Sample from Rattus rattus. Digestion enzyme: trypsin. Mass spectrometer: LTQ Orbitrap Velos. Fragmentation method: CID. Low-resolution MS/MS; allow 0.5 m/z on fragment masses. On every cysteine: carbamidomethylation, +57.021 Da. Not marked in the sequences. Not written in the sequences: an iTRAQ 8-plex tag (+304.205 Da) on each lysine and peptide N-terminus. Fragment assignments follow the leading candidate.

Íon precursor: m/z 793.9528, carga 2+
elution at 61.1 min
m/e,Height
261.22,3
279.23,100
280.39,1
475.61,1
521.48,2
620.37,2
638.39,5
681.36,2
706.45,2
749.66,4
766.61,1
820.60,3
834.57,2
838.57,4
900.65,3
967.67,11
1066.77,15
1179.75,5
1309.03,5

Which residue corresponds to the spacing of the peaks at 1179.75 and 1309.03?
The interval measures 129.28 and matches glutamate (E), residue mass 129.04.

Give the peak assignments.
261.22 -> y2-H2O; 279.23 -> y2; 521.48 -> y4; 638.39 -> b3; 749.66 -> y6; 820.60 -> b5-H2O; 838.57 -> b5; 967.67 -> b6; 1066.77 -> b7; 1179.75 -> b8; 1309.03 -> b9

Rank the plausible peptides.
GLYSIEVLELF [secure]

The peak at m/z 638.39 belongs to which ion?
The ion observed at m/z 638.39 is b3. It represents the first 3 residues (GLY), charge 1+.